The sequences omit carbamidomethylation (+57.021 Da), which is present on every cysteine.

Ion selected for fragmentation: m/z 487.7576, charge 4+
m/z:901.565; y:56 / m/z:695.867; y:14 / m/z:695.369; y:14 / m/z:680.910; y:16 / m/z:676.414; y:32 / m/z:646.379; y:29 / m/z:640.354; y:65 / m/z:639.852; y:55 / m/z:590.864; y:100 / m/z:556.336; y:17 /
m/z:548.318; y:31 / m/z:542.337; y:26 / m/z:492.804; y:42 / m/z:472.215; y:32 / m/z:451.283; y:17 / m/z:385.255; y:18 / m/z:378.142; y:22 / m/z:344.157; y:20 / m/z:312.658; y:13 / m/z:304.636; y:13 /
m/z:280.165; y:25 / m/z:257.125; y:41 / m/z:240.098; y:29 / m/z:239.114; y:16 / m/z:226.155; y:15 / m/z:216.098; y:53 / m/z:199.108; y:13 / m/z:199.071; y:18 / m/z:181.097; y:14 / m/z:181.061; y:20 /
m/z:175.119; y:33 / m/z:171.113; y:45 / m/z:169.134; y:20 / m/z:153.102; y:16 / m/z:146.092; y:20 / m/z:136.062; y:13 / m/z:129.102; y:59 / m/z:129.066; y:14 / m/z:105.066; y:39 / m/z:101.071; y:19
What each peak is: 101.071 = immonium Q; 171.113 = PT-CO internal; 175.119 = y1; 181.097 = PT-H2O internal; 199.071 = b2-NH3; 199.108 = PT internal; 216.098 = b2; 226.155 = PK internal; 257.125 = QQ internal; 344.157 = b3; 378.142 = PVT[+79.9663] internal; 385.255 = y3; 451.283 = y7²⁺; 472.215 = b4; 492.804 = y8-H3PO4²⁺; 542.337 = y9-H3PO4²⁺; 548.318 = y4; 590.864 = y10-H3PO4²⁺; 639.852 = y10²⁺; 640.354 = y10²⁺ iso1; 676.414 = y5; 901.565 = y7
Rank 1: SQQQPTPVT[+79.9663]PKKYPLR
Probability: 99%
Mods: phosphorylation on T9
Theoretical neutral mass: 1946.9979 Da
Matched intensity: 66%
Protein: Histone acetyltransferase KAT7 (KAT7, O95251)
Observed mass: 1947.001 Da

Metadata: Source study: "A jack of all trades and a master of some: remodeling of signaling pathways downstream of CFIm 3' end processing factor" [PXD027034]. Sample source (organism): Homo sapiens. Sample conditions: material: cultured cells (cell line). Which instrument? Q Exactive HF.